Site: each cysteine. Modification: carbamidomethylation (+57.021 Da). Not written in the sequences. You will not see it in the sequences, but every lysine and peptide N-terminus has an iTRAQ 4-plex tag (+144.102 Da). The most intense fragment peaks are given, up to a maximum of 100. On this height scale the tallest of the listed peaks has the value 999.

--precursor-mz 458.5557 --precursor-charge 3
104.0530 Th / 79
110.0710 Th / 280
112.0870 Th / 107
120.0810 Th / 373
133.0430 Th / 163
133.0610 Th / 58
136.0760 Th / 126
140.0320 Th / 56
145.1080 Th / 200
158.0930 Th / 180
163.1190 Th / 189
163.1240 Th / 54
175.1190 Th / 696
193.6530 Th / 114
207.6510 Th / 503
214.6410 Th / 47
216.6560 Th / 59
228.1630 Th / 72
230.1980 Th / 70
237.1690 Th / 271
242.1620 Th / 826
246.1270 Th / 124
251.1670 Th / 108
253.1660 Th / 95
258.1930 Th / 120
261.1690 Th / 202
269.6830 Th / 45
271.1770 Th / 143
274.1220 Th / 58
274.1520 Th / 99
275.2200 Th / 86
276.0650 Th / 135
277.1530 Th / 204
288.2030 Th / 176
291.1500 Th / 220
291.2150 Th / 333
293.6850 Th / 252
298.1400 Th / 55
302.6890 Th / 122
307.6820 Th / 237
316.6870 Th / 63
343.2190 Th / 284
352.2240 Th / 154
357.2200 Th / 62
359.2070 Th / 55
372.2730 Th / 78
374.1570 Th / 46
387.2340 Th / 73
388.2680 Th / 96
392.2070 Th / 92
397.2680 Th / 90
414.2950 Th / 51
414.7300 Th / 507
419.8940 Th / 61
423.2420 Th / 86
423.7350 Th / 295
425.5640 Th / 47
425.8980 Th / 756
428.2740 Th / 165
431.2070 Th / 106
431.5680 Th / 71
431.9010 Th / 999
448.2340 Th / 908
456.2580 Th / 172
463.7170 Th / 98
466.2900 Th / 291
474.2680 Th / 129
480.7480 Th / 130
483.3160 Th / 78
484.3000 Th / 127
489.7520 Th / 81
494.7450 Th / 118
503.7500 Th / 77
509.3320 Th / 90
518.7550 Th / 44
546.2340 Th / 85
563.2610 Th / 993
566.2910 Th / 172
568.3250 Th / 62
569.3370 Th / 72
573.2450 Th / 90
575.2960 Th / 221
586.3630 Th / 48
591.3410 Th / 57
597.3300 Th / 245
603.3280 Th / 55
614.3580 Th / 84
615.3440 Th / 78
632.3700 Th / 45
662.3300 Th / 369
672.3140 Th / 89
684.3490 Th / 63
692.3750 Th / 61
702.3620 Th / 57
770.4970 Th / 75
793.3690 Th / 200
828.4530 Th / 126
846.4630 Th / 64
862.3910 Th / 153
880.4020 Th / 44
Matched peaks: 175.1190 [y1 +R]; 288.2030 [y2 +L]; 448.2340 [y3 +C]; 563.2610 [y4 +D]; 662.3300 [y5 +V]; 793.3690 [y6 +M]; 258.1930 [b1 +L]; 414.2950 [b2 +R]; 207.6510 [b2²⁺]; 291.1500 [b3²⁺ +S(ph)]; 463.7170 [b6²⁺ +MVD]; 158.0930 [y1-NH3]; 271.1770 [y2-NH3]; 431.2070 [y3-NH3]; 546.2340 [y4-NH3]; 862.3910 [y7-H3PO4]; 397.2680 [b2-NH3]; 483.3160 [b3-H3PO4]; 242.1620 [b3-H3PO4²⁺]; 614.3580 [b4-H3PO4]; 307.6820 [b4-H3PO4²⁺]; 357.2200 [b5-H3PO4²⁺]; 828.4530 [b6-H3PO4]; 414.7300 [b6-H3PO4²⁺]; 494.7450 [b7-H3PO4²⁺]; 230.1980 [a1]; 425.8980 [p-H3PO4³⁺]; 246.1270 [internal CL-CO]; 274.1220 [internal CL]; 276.0650 [internal DC]; 104.0530 [imm M]; 112.0870 [imm R-NH3]; 133.0430 [imm C(cam)]; 145.1080 [cleaved tag]
Ranked matches:
#1 LRS(ph)MVDCLR (very strong, 99%)
Protein: Coiled-coil domain-containing protein 136 (Ccdc136, Q3TVA9)
Residues: 458-466
Precursor neutral mass: 1372.645 Da
Order not fixed by the main ion series: none

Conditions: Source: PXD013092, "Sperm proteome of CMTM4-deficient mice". The biological material was derived from Mus musculus. Cleaved with trypsin. Instrument = Q Exactive.